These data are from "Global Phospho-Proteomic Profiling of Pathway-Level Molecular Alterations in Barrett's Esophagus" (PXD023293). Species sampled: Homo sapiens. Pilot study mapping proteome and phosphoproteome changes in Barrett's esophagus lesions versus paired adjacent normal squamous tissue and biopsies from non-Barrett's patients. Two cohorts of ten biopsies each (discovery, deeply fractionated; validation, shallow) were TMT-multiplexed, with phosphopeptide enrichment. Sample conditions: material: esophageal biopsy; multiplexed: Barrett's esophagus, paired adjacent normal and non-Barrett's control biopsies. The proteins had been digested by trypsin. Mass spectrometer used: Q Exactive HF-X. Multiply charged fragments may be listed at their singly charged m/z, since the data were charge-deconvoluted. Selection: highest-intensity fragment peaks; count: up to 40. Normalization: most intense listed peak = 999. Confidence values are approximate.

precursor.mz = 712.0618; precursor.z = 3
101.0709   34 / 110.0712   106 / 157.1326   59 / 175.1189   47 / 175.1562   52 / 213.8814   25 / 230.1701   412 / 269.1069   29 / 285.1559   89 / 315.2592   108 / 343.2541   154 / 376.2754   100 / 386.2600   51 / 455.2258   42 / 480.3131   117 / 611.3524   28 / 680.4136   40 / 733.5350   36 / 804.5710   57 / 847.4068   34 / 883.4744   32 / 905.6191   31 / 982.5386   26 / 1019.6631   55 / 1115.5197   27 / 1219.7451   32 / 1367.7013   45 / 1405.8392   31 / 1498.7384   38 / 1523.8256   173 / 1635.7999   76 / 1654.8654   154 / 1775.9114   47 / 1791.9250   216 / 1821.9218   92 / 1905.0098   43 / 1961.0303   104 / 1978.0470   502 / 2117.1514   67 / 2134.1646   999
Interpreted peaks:
* 376.28 = y(1)
* 733.54 = y(2)
* 804.57 = y(3)
* 905.62 = y(4)
* 1019.66 = y(5)
* 1219.75 = y(7)
* 1523.83 = y(10)
* 1654.87 = y(11)
* 1791.93 = y(12)
* 343.25 = b(1)
* 480.31 = b(2)
* 611.35 = b(3)
* 1115.52 = b(8)
* 315.26 = a(1)
* 2134.16 = precursor
* 110.07 = immonium H
* 230.17 = intact tag
Peptide: [TMT6plex]-IHMGSC[Carbamidomethyl]AENTAK[TMT6plex]K[TMT6plex], probability 99%
Modified residues: a TMT 6/10/11-plex tag on the N-terminus, carbamidomethylation on C6, a TMT 6/10/11-plex tag on K12 and a TMT 6/10/11-plex tag on K13; Formula: C82[13C]12H159N22[15N]3O26S2; Monoisotopic mass: 2133.1643 Da; Mass error: -0.3 ppm; Explained intensity: 64%; Bonds covered: 9 of 12; From protein: Acetyl-CoA acetyltransferase, mitochondrial (ACAT1, P24752); Position in protein: 191-203; Protein's organism: Homo sapiens; Measured neutral mass: 2133.164 Da; Order not fixed by the main ion series: G4-C6, A7-E8